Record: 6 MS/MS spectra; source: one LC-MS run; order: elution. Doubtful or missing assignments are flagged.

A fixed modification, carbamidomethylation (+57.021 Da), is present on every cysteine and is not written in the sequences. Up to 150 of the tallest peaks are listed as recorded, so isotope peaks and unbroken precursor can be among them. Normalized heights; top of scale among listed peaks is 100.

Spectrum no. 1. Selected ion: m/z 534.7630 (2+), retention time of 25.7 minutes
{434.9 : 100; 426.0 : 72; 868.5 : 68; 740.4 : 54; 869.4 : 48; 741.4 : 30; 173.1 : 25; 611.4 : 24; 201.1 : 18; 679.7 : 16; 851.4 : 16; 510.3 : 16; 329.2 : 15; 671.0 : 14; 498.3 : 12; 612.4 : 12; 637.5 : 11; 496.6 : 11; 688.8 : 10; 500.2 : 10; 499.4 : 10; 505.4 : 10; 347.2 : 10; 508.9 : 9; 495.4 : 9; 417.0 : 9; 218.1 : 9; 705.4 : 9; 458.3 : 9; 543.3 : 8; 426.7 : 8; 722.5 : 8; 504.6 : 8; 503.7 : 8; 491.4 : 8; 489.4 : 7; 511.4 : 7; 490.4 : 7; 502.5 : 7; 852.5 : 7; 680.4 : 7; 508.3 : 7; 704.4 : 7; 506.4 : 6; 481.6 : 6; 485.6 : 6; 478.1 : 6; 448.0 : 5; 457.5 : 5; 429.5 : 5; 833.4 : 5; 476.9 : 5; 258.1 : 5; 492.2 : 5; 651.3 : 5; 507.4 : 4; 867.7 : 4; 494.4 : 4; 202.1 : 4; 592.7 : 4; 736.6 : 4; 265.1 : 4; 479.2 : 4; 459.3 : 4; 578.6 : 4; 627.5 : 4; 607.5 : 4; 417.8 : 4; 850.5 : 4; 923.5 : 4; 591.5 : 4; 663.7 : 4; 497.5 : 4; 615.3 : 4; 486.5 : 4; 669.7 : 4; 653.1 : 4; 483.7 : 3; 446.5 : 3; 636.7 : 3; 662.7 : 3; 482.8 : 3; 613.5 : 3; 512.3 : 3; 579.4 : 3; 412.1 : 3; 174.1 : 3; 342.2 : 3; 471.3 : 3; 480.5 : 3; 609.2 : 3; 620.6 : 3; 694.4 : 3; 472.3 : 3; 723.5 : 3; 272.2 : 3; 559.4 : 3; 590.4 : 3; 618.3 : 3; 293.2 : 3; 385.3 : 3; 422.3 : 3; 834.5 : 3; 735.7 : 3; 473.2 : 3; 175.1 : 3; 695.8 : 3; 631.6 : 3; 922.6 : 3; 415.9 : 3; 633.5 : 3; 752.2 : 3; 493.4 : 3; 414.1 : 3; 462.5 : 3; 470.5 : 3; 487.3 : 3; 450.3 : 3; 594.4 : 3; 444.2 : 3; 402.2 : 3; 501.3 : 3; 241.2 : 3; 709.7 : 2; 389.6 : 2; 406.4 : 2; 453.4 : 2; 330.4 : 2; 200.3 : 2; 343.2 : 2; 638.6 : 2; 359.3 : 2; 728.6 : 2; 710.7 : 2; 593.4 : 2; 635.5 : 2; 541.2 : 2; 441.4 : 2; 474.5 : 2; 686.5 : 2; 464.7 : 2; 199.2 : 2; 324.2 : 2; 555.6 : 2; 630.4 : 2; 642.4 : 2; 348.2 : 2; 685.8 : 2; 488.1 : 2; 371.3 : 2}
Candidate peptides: unidentified

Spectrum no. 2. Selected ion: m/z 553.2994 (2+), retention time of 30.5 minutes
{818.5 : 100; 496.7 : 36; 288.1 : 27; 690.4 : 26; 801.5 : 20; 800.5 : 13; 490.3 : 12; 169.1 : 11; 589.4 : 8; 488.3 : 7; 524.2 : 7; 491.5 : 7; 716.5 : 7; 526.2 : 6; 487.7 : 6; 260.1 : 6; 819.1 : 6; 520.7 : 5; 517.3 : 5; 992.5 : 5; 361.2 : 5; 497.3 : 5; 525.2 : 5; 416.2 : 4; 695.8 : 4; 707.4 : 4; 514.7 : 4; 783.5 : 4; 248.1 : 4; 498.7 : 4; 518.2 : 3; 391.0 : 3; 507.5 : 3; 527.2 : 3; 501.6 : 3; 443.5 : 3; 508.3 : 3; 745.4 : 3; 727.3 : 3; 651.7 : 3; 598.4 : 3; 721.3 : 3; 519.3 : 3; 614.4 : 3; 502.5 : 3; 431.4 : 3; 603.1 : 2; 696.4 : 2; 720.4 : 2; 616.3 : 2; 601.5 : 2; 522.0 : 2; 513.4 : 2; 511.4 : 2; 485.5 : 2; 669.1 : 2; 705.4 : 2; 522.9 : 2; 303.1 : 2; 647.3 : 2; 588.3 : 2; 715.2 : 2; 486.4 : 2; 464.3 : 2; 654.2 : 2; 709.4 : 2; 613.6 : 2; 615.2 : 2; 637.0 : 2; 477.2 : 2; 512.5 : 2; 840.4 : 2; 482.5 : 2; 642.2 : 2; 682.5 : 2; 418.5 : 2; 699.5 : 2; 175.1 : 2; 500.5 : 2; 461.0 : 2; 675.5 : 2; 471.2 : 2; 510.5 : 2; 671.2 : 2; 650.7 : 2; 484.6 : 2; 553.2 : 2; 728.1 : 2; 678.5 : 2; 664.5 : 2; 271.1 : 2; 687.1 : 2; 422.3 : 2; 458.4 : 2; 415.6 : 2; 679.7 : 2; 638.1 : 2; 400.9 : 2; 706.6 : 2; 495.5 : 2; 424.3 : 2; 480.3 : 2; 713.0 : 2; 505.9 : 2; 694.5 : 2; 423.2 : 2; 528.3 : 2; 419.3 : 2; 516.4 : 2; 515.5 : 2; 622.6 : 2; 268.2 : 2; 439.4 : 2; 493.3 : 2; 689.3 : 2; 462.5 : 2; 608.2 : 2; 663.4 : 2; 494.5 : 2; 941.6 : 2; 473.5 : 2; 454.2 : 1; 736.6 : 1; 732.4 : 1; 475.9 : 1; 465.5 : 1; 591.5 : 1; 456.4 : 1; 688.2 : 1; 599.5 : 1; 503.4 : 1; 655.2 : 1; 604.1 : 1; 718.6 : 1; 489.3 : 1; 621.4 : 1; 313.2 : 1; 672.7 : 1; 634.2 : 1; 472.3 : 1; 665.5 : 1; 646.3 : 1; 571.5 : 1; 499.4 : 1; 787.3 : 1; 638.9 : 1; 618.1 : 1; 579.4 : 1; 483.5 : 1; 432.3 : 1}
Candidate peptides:
- ISSSGALMALGV | 25%
Ion assignments: y5 at 490.3 | y9 at 818.5 | y11 at 992.5 | b7 at 616.3 | b7-H2O at 598.4 | a3 at 260.1 | b3 or y3 at 288.1 | y9-H2O or b9-H2O at 800.5 | y9-NH3 or b9-NH3 at 801.5 | b7-H2O isotope at 599.5

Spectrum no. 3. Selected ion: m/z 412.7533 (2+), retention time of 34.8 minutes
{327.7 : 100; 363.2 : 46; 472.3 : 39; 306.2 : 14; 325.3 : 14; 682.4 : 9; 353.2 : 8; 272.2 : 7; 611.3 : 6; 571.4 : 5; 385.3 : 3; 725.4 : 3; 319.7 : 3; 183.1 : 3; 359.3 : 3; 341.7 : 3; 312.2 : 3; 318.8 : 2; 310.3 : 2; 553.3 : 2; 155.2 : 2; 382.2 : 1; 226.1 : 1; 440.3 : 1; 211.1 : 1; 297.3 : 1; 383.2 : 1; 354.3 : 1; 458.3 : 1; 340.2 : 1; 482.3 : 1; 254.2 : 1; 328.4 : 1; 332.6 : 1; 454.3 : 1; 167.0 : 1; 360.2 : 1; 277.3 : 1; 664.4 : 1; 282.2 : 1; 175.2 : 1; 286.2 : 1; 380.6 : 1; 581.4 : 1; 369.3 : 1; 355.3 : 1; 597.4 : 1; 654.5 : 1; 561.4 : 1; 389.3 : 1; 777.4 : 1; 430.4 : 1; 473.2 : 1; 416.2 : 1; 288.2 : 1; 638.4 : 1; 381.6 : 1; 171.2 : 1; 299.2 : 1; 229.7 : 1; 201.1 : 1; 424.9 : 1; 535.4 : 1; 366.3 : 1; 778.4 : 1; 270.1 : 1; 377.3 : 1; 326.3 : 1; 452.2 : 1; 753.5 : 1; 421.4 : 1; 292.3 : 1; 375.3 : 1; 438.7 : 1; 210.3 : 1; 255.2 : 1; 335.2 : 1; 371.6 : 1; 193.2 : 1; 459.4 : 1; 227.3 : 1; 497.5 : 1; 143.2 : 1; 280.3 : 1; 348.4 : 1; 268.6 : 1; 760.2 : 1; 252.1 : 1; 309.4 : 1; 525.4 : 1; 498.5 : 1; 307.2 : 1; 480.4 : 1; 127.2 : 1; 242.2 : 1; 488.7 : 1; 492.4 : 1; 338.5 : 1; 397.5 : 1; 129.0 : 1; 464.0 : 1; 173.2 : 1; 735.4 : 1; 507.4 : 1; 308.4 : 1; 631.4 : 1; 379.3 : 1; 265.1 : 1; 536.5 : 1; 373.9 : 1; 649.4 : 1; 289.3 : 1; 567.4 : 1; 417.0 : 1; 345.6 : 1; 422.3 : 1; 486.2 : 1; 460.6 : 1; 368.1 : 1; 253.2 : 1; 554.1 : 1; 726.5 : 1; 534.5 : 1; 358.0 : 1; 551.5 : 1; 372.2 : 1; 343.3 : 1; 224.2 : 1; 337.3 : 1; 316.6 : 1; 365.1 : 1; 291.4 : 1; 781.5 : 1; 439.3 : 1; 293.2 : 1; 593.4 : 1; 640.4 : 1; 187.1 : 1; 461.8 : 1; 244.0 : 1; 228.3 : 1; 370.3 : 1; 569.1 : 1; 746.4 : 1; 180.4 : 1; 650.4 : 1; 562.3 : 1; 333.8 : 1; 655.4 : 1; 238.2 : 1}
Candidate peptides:
- TVAPALPR | 45%
- TAVAPLPR | 10%
Ion assignments under the best match: y3 at 385.3 | b2-H2O at 183.1

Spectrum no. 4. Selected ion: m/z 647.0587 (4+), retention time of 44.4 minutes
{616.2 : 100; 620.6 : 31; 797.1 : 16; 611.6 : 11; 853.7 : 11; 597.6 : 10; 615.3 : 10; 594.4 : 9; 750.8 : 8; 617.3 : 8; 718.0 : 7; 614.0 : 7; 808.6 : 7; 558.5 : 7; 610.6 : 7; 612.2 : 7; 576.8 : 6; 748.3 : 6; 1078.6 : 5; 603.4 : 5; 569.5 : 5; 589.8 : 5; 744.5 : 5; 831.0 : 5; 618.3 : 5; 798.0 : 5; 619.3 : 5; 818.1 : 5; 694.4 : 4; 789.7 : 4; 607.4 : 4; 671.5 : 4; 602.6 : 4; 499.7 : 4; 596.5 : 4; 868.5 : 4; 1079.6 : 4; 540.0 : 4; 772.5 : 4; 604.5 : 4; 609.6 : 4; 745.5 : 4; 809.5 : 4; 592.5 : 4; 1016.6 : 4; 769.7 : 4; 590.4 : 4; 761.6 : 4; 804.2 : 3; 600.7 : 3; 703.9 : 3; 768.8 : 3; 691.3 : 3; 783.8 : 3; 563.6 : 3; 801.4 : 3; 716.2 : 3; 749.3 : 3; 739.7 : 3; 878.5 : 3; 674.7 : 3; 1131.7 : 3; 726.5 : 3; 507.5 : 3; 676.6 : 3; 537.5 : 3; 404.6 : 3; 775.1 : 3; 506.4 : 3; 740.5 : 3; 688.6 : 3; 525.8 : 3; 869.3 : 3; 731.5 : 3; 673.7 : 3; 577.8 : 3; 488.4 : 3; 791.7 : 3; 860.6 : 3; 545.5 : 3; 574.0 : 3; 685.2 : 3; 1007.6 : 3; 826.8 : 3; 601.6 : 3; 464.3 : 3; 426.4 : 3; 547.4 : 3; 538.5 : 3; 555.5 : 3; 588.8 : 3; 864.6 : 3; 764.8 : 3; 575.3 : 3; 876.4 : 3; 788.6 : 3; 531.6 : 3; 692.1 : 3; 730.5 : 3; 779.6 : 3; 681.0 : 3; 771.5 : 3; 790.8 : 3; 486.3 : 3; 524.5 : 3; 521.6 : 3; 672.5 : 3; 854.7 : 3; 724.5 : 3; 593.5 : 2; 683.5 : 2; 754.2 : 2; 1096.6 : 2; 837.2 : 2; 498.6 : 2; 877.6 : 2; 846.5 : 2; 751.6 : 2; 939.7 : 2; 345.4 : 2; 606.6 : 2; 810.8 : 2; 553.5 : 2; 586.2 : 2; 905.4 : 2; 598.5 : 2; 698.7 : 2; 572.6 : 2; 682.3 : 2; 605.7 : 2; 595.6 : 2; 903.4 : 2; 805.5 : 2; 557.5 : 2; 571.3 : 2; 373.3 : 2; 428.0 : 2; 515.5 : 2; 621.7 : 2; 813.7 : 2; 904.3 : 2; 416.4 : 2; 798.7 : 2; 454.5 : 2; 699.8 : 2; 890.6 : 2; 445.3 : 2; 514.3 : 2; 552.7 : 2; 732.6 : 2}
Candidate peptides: no peptide assigned

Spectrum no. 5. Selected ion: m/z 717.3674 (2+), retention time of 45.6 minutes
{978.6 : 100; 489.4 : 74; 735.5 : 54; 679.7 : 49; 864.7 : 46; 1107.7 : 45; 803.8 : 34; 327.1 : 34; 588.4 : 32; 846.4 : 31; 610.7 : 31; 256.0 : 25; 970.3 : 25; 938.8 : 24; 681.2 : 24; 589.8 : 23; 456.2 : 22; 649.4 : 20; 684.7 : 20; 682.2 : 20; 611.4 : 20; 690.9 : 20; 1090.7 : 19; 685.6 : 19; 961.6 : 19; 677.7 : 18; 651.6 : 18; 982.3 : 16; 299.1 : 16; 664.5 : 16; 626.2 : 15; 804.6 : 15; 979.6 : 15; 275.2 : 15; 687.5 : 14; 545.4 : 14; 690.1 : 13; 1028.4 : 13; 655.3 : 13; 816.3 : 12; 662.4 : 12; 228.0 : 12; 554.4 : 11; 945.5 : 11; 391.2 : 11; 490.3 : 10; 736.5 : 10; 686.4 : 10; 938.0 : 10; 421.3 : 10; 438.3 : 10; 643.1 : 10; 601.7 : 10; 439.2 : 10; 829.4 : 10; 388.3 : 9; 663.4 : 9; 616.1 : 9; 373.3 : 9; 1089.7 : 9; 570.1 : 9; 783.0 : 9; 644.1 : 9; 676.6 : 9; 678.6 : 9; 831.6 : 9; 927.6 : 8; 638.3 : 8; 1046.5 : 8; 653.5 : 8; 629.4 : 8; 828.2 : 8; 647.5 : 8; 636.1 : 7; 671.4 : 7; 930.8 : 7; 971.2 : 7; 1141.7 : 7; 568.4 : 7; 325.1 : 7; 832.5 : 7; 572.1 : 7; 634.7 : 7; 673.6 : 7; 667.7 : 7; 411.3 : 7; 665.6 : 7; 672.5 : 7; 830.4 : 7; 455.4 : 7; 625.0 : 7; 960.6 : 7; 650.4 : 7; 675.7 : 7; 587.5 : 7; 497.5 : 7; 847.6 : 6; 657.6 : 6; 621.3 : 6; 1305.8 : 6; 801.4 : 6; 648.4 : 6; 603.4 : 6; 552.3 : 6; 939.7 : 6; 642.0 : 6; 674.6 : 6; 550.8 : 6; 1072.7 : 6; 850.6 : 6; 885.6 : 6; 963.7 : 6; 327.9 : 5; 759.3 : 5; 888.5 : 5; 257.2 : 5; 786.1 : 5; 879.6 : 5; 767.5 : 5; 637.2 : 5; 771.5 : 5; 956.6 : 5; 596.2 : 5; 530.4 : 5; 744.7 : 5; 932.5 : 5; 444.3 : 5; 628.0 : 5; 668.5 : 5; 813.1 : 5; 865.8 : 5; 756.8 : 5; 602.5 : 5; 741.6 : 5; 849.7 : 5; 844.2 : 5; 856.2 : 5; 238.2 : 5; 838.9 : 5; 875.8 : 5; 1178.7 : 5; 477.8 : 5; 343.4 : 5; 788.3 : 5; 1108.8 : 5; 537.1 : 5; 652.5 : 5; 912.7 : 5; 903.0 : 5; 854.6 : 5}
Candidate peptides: no peptide assigned

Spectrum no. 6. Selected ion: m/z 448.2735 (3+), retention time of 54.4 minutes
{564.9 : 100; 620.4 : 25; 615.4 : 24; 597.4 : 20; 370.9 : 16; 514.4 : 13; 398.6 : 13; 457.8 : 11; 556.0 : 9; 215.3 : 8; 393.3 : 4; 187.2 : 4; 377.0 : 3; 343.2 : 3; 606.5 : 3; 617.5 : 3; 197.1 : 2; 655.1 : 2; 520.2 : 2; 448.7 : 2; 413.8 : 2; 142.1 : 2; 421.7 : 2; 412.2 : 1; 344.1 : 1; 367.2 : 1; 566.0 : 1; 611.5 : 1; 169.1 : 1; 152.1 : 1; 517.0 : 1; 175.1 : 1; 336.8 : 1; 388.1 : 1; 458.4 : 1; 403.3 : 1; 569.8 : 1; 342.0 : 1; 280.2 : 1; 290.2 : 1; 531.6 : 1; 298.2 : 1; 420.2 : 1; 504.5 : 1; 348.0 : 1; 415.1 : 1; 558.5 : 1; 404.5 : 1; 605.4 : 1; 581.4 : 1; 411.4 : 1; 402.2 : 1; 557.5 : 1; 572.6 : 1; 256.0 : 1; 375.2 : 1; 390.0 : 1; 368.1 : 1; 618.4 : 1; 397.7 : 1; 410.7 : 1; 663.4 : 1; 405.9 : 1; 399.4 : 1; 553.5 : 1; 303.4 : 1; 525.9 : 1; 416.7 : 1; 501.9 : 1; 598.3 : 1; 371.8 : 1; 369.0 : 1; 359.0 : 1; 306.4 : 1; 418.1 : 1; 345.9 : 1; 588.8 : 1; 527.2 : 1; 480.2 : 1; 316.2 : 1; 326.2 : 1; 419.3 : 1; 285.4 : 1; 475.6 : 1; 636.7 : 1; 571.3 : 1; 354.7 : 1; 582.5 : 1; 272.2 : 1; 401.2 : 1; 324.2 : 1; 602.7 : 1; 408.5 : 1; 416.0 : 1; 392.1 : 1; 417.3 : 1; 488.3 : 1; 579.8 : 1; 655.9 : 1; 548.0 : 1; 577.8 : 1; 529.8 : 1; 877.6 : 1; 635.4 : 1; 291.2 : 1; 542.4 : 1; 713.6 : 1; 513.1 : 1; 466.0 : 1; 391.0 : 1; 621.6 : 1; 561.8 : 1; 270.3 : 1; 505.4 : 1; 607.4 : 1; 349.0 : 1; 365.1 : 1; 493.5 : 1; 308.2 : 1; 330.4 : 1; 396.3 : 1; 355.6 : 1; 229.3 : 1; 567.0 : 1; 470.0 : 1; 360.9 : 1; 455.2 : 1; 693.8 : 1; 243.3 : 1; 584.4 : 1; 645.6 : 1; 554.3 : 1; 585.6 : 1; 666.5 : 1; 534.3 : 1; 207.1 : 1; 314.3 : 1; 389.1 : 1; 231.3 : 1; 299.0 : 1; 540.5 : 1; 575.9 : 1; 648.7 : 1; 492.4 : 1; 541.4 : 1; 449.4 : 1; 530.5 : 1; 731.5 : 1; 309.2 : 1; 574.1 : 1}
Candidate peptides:
- LTTLELLEVRR | 98%
Modifications: none; Monoisotopic mass: 1341.7980 Da; Source protein: Spectrin beta chain (Sptbn1, A6JQC5); Residues: 2079-2089; Residues the ladder does not order: L4-R11
Ion assignments: y8++ at 514.4 | y9++ at 564.9 | y9+++ at 377.0 | y10++ at 615.4 | b2 at 215.3 | y9-H2O++ at 556.0 | y9-H2O+++ at 370.9 | y10-H2O++ at 606.5 | b2-H2O at 197.1 | a2 at 187.2

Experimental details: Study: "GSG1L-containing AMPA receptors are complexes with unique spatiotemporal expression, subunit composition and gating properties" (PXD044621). Species sampled: Rattus norvegicus. The study characterises AMPA receptor complexes containing the auxiliary subunit GSG1L in rat brain. GSG1L-containing complexes were affinity purified from solubilized brain membranes of wild-type rats with three anti-GSG1L antibodies, with GSG1L knockout brain as negative control, and co-purified proteins were quantified by LC-MS/MS. Sample conditions: material: brain membranes; extract: affinity purified protein complexes, in-gel tryptic digest. Proteolysis: trypsin. MS/MS acquired on LTQ Orbitrap Elite. Low-resolution MS/MS; allow 0.5 m/z on fragment masses.